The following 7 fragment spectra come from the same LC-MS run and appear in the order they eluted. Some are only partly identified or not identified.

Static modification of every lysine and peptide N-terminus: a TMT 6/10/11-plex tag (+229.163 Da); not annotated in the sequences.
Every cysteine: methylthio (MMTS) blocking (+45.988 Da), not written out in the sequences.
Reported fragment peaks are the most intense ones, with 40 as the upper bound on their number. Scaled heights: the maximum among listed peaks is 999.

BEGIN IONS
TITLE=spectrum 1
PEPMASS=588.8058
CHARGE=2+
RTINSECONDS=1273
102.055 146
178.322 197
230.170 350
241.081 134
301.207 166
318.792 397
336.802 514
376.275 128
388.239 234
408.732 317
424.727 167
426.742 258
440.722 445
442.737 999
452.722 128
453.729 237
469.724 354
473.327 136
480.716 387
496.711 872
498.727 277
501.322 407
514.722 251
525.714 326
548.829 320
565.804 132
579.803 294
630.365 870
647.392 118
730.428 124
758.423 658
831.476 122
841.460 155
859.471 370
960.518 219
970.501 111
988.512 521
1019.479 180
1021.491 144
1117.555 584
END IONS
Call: none found

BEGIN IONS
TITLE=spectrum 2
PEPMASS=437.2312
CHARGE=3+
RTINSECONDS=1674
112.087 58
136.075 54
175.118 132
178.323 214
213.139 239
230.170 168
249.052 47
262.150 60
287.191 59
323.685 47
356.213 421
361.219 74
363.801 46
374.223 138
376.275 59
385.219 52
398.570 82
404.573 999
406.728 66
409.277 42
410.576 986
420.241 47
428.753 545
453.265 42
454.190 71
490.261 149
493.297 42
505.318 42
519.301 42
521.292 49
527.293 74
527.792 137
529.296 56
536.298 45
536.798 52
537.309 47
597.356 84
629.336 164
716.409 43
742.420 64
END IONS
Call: GS[+79.9663]PLREVSR
Certainty: 0.99
Calculated mass: 1308.6754 Da; Explained intensity: 55%
Explained peaks: 112.087 imm R-NH3; 175.118 y1; 230.170 cleaved tag; 262.150 y2; 287.191 b1; 323.685 y5^2; 356.213 b2-H3PO4; 361.219 y3; 385.219 internal REV; 404.573 precursor-H3PO4^3; 420.241 y7-NH3^2; 428.753 y7^2; 453.265 b3-H3PO4; 454.190 b2; 490.261 y4; 519.301 b8-H3PO4^2; 629.336 y5-NH3; 742.420 y6-NH3

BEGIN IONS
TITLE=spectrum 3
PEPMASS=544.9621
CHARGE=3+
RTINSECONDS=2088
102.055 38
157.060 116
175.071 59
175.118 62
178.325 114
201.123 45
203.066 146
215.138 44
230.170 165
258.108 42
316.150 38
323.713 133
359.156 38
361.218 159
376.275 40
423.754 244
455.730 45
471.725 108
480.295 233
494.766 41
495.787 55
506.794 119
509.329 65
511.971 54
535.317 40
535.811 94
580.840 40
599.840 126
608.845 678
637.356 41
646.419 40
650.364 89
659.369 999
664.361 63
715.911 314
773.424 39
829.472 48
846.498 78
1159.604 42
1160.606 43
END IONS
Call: not identified

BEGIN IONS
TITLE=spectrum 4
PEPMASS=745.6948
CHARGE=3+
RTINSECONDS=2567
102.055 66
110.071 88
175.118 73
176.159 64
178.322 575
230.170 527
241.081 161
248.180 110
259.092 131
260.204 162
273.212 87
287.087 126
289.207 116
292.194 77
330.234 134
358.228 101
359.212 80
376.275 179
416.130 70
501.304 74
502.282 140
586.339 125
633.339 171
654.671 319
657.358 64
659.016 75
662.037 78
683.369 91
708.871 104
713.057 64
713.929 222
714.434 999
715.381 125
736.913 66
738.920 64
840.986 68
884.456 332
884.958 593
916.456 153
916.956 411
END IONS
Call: unknown

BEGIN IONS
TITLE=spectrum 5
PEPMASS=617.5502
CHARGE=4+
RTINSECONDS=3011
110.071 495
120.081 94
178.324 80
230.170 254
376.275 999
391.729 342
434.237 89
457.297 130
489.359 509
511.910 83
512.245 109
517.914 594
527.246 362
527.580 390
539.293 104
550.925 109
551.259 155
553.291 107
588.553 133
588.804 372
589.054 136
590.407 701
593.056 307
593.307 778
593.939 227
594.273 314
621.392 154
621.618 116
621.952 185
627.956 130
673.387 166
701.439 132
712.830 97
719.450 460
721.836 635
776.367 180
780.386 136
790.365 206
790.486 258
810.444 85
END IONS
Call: no peptide assigned

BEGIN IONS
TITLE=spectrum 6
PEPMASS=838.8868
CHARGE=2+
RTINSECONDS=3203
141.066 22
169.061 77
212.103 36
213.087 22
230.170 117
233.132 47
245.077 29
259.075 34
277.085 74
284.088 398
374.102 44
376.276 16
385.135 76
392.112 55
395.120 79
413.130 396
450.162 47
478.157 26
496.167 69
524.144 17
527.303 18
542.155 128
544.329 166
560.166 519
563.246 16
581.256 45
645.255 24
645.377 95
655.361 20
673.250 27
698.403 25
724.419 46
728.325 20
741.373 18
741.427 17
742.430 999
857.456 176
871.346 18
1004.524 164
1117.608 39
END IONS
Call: unassigned

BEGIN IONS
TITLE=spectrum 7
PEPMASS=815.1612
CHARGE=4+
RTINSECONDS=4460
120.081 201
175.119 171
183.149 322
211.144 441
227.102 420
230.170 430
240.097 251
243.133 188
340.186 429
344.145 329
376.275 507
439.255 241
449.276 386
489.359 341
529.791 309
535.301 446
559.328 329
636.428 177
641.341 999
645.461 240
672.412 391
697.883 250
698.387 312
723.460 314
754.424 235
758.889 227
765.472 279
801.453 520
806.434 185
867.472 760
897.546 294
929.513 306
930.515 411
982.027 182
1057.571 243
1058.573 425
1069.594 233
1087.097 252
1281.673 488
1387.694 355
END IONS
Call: unassigned

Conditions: The sample was prepared from Mus musculus. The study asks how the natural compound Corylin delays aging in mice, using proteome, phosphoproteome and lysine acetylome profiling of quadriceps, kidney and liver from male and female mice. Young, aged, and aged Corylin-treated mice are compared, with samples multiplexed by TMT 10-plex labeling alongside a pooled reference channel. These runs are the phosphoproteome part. The sample: strain: C57BL/6J; material: quadriceps muscle; extract: TiO2 phosphopeptide enrichment (acetyl-lysine flow-through); sex: female; mixed groups: young, aged, aged + Corylin, pooled reference. The proteins underwent trypsin digestion. The instrument was Orbitrap Fusion Lumos.